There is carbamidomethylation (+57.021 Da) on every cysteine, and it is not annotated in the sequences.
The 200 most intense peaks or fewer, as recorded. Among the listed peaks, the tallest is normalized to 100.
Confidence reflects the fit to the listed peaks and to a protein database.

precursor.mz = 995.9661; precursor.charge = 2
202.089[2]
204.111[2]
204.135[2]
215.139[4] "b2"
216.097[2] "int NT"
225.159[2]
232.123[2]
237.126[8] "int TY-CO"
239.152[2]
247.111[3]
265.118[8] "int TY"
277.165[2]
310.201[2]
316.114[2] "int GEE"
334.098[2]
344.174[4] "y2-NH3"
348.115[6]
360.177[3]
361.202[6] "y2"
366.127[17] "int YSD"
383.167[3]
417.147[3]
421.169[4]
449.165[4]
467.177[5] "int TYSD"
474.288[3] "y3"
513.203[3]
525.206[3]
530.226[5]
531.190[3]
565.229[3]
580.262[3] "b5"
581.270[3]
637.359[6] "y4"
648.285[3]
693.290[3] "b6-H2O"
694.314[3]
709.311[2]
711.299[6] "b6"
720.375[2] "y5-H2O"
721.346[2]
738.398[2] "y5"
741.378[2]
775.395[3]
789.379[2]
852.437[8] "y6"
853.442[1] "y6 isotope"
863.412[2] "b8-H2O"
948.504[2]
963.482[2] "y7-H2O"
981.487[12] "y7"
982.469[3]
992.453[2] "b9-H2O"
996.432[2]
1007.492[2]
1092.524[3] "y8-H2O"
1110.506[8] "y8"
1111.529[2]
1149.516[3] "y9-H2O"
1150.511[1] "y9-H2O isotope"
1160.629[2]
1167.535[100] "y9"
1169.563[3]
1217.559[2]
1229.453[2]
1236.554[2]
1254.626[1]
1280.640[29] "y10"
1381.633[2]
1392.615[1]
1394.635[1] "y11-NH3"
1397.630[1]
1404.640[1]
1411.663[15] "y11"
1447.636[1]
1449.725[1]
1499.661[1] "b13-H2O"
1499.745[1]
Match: ITYSDMIGEENTYLWR (prob. 99%)
Theoretical neutral mass: 1989.9142 Da
Explained intensity: 71%
Precursor neutral mass: 1989.918 Da
Order not fixed by the main ion series: I1-T2, Y3-D5, W15-R16

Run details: The material is from Oncorhynchus mykiss. Sample details: material: posterior intestinal mucosa; treatment: Yersinia ruckeri biotype 2 (A7959-11) bath exposure; time: 3 days post exposure; extract: FASP tryptic digest. Proteolysis was carried out with trypsin. Instrument of acquisition: TripleTOF 5600.